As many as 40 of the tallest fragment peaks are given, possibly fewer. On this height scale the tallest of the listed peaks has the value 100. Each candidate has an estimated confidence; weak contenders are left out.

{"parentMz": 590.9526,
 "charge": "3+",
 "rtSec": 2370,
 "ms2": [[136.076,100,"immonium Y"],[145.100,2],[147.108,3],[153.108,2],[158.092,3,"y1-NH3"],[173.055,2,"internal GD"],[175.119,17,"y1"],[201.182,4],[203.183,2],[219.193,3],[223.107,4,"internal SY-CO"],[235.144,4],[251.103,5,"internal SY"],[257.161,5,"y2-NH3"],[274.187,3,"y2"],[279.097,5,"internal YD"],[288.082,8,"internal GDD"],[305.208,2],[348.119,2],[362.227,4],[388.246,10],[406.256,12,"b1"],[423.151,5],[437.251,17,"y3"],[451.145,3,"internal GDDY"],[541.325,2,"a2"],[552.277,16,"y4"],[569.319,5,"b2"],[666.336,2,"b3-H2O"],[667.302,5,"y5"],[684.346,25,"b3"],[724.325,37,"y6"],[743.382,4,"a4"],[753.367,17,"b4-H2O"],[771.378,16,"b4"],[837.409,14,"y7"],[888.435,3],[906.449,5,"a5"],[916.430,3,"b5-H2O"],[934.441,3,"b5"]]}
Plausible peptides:
#1 (itraq8)-TYDSYLGDDYVR (0.99)
Modified residues: an iTRAQ 8-plex tag on the N-terminus | Monoisotopic mass: 1769.8415 Da | Matched intensity: 88% | Bonds covered: 11 of 11 | Observed mass: 1769.836 Da

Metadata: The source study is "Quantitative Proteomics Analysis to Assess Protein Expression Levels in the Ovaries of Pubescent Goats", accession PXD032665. The sample comes from Capra hircus. Sample conditions: strain: Anhui white goat; material: ovary; itraq mix: prepubertal and pubertal ovaries. Digestion enzyme: trypsin. Measurements were performed with Q Exactive HF as the instrument.